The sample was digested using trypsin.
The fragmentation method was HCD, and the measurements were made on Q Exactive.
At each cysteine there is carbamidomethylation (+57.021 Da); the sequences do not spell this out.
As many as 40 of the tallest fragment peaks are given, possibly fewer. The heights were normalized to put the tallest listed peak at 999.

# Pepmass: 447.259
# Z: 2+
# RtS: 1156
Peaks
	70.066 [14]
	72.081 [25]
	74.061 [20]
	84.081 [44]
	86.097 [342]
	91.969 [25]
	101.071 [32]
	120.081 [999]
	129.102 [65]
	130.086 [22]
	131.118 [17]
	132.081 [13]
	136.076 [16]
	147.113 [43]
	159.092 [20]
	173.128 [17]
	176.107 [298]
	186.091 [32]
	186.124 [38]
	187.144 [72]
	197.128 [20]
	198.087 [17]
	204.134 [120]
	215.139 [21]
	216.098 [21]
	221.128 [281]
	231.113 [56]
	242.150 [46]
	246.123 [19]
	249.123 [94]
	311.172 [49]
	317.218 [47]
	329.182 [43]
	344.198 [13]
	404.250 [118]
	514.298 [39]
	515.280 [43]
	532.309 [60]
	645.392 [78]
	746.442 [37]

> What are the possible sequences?
FTIQSLGK [very high, 99%]

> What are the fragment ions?
Imm-T 74.061
Imm-K-NH3 84.081
Imm-L/I 86.097
Imm-Q 101.071
Imm-F 120.081
y1-H2O 129.102
y1-NH3 130.086
y1 147.113
y2-H2O 186.124
int TI-CO 187.144
int TI-H2O 197.128
int QS-H2O 198.087
y2 204.134
int TI 215.139
int QS 216.098
a2 221.128
b2-H2O 231.113
int IQ 242.150
b2 249.123
int IQS-H2O 311.172
y3 317.218
int IQS 329.182
b3-H2O 344.198
y4 404.250
y5-H2O 514.298
y5-NH3 515.280
y5 532.309
y6 645.392
y7 746.442

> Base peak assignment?
mz=120.081; ion=Imm-F; description=the immonium ion of phenylalanine